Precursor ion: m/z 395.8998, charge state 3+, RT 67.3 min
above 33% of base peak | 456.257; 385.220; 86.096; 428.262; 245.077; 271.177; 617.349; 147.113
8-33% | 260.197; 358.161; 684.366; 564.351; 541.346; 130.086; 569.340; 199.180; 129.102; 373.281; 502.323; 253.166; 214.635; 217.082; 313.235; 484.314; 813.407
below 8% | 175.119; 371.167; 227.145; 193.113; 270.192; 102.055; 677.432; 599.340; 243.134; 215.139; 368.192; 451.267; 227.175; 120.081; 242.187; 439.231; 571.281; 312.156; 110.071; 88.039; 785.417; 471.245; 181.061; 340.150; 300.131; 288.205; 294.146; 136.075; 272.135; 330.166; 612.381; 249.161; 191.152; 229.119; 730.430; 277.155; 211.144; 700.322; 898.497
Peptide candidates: {"LRDALDELLK": "near certain, 99%"}
Modifications: none
Elemental formula: C52H92N14O17
Theoretical neutral mass: 1184.6765 Da
Share of listed intensity explained: 81%
From protein: DnaJ family Sec63 protein (TGME49_260630, S8F1F1)
Location: 339-348
Organism: Toxoplasma gondii
Precursor neutral mass: 1184.678 Da
Fragment ions: 456.257: b4, 385.220: b3, 86.096: immonium L/I, 428.262: a4, 245.077: int. DE, 617.349: y5, 147.113: y1, 260.197: y2, 358.161: int. LDE, 684.366: b6, 541.346: a5, 130.086: y1-NH3, 569.340: b5, 199.180: int. LL-CO, 129.102: y1-H2O, 373.281: y3, 502.323: y4, 253.166: b2-NH3, 217.082: int. DE-CO, 484.314: y4-H2O, 813.407: b7, 193.113: b3 2+, 270.192: b2, 102.055: immonium E, 599.340: y5-H2O, 243.134: int. EL, 215.139: int. EL-CO, 368.192: b3-NH3, 227.175: int. LL, 242.187: y2-H2O, 439.231: b4-NH3, 88.039: immonium D, 785.417: a7, 471.245: int. LDEL, 340.150: int. LDE-H2O, 272.135: int. RD, 229.119: int. LD, 730.430: y6

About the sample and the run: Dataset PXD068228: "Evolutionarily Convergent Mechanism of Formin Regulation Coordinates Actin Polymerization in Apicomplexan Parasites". Organism: Toxoplasma gondii ME49. Conditions of this sample: strain: ME49; extract: in-gel tryptic digest. The enzyme used for digestion was trypsin. Spectra were acquired on Orbitrap Eclipse.